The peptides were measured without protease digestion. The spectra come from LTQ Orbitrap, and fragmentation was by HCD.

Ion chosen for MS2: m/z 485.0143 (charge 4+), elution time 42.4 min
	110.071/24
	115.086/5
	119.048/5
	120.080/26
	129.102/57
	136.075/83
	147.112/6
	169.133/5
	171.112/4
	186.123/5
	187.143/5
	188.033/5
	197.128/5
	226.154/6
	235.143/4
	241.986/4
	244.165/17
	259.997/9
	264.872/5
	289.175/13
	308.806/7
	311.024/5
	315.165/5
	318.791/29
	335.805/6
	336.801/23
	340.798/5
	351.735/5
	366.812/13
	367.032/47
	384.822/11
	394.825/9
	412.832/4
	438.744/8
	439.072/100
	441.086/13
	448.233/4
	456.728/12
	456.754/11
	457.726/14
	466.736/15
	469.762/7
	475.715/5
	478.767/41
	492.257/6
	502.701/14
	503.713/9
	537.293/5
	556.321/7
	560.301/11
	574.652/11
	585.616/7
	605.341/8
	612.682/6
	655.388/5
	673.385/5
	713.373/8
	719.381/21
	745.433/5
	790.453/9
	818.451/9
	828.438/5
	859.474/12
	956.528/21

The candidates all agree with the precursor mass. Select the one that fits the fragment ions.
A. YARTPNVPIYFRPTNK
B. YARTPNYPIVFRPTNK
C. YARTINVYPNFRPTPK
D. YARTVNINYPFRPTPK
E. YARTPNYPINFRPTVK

C (YARTINVYPNFRPTPK).

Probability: 99%
Marked peaks:
ion	m/z
y1	147.112
y2	244.165
y6	745.433
y7	859.474
y8	956.528
y8++	478.767
y9++	560.301
b4	492.257
b5	605.341
b6	719.381
b7	818.451
y1-H2O	129.102
y2-H2O	226.154
y8-H2O++	469.762
a7	790.453
internal-PNFRPT	713.373
immonium F	120.080
immonium Y	136.075